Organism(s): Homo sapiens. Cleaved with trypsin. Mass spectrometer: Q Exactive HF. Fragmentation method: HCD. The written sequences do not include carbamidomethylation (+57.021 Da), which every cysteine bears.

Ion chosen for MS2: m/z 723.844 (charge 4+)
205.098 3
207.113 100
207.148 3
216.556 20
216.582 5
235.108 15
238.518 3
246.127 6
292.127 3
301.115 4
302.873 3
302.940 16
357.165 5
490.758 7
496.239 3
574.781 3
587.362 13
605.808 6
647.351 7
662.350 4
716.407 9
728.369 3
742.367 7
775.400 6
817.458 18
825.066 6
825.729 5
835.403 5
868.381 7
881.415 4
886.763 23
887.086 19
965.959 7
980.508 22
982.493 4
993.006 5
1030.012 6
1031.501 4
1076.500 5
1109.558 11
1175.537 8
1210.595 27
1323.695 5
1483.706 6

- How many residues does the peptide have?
  Residues: 25.

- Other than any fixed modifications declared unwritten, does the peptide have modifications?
  Negative.

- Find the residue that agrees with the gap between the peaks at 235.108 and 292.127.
  The two peaks differ by 57.019; this matches glycine (G), residue mass 57.021.

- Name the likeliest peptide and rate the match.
  SFGENDALKTCSVCITEYTEGNKLR
Estimated confidence: 99%

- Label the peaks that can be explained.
  - FG internal, 205.098
- a2, 207.113
- b2, 235.108
- b3, 292.127
- GEN internal, 301.115
- y8(2+), 490.758
- y5, 587.362
- y10(2+), 605.808
- y11(2+), 662.350
- y6, 716.407
- y12(2+), 742.367
- y7, 817.458
- y14(2+), 835.403
- y23(3+), 886.763
- y16(2+), 965.959
- y8, 980.508
- y17(2+), 1030.012
- y9, 1109.558
- y10, 1210.595
- y11, 1323.695
- y12, 1483.706

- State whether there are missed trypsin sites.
  n = 2; after K9 and K23.